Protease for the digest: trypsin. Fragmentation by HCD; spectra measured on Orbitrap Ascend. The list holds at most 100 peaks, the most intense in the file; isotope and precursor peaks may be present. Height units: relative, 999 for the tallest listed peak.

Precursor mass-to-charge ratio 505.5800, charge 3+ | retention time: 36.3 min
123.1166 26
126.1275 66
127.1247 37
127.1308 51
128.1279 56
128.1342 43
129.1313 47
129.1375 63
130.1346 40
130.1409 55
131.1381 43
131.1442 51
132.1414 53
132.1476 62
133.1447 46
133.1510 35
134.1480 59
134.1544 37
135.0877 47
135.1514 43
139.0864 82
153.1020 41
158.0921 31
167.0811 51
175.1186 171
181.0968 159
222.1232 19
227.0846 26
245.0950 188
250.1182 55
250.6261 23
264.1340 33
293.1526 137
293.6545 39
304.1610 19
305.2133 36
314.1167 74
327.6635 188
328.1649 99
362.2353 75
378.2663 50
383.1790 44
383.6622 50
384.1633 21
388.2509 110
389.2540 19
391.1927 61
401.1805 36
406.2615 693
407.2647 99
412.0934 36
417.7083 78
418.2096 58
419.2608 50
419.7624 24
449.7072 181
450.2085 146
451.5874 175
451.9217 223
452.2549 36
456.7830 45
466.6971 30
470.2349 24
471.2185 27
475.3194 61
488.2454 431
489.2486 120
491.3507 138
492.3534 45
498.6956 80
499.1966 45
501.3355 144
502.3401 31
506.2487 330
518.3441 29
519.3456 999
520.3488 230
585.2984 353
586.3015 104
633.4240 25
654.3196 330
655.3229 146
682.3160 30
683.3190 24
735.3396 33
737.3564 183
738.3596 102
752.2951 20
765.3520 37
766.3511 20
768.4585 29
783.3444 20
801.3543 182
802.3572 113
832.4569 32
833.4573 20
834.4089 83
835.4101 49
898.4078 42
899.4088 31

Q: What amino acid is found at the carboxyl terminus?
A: R = arginine.

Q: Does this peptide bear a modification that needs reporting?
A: The answer is yes: a TMTpro tag on the N-terminus, oxidation on M4 and phosphorylation on S5.

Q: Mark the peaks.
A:
  175.12 y1
  304.16 y2
  391.19 y3
  488.25 y4
  585.30 y5
  293.15 y5++
  752.30 y6
  498.70 y8++
  406.26 b1
  519.35 b2
  158.09 y1-NH3
  470.23 y4-H2O
  471.22 y4-NH3
  654.32 y6-H3PO4
  327.66 y6-H3PO4++
  801.35 y7-H3PO4
  401.18 y7-H3PO4++
  898.41 y8-H3PO4
  449.71 y8-H3PO4++
  466.70 y8-CH4SO++
  501.34 b2-H2O
  832.46 b5-H3PO4
  378.27 a1
  491.35 a2
  245.10 int PM[Oxidation]
  412.09 int PM[Oxidation]S[Phospho]
  305.21 tag ion
  126.13 tag reporter
  127.12 tag reporter
  127.13 tag reporter
  128.13 tag reporter
  128.13 tag reporter
  129.13 tag reporter
  129.14 tag reporter
  130.13 tag reporter
  130.14 tag reporter
  131.14 tag reporter
  131.14 tag reporter
  132.14 tag reporter
  132.15 tag reporter
  133.14 tag reporter
  133.15 tag reporter
  134.15 tag reporter
  134.15 tag reporter
  135.15 tag reporter
  293.65 y5++ isotope
  328.16 y6-H3PO4++ isotope
  407.26 b1 isotope
  450.21 y8-H3PO4++ isotope
  489.25 y4 isotope
  492.35 a2 isotope
  499.20 y8++ isotope
  502.34 b2-H2O isotope
  520.35 b2 isotope
  586.30 y5 isotope
  655.32 y6-H3PO4 isotope
  802.36 y7-H3PO4 isotope
  833.46 b5-H3PO4 isotope
  899.41 y8-H3PO4 isotope

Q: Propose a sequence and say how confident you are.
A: [TMTpro]-TLPM[Oxidation]S[Phospho]PPSER
How sure: secure, 99%
Other contenders: -

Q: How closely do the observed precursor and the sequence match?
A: Against the calculated m/z of 505.5797, the error is +0.6 ppm.

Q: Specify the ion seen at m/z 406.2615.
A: mz=406.2615; ion=b1; description=the first residue (T), charge 1+